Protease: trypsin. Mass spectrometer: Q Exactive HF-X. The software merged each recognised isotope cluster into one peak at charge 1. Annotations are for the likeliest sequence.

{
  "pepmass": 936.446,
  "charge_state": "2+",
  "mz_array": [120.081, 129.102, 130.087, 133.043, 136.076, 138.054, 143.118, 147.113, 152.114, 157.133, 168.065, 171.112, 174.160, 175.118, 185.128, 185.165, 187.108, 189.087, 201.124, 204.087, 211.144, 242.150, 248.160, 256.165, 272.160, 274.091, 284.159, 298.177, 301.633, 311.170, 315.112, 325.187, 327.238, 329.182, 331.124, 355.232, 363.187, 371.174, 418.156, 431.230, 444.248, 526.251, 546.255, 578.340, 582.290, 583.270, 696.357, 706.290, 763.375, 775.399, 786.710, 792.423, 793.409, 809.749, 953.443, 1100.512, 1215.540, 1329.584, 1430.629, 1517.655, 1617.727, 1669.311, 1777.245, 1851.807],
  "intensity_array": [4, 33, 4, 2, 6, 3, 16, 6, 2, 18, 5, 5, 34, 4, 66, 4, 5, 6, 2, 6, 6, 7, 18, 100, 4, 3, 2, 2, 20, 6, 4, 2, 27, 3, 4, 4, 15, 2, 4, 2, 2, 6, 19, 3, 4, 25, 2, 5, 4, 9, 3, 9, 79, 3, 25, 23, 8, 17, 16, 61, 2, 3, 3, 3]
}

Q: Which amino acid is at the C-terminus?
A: Lysine (K).

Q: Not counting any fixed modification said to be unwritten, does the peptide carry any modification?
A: Yes, modified as follows: carbamidomethylation on C10 and deamidation on N15.

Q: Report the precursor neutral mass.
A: Subtract 1.00728 from the m/z and multiply the result by 2: 1870.877 Da.

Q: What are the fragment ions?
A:
m/z 147.11: y1
m/z 248.16: y2
m/z 363.19: y3
m/z 526.25: y4
m/z 583.27: y5
m/z 696.36: y6
m/z 793.41: y7
m/z 953.44: y8
m/z 1100.51: y9
m/z 1215.54: y10
m/z 1329.58: y11
m/z 1430.63: y12
m/z 1517.66: y13
m/z 185.13: b2
m/z 256.17: b3
m/z 355.23: b4
m/z 129.10: y1-18
m/z 130.09: y1-17
m/z 775.40: y7-18
m/z 157.13: a2
m/z 327.24: a4
m/z 143.12: int(AV-28)
m/z 171.11: int(AV)
m/z 187.11: int(VS)
m/z 189.09: int(ST)
m/z 211.14: int(PL)
m/z 242.15: int(AAV)
m/z 329.18: int(AAVS)
m/z 331.12: int(TND)
m/z 371.17: int(C(+57.02)PL)
m/z 418.16: int(STND)
m/z 431.23: int(PLGY)
m/z 546.26: int(PLGYN(+0.98))
m/z 120.08: imm F
m/z 133.04: imm C(cam)
m/z 136.08: imm Y

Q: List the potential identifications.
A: IAAVSTNDFC(+57.02)PLGYN(+0.98)TK
Assignment confidence: 0.99
Could also be: nothing close

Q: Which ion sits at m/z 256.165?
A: At m/z 256.165: b3, corresponding to the first 3 residues (IAA), charge 1+.

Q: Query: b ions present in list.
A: b2, b3 and b4.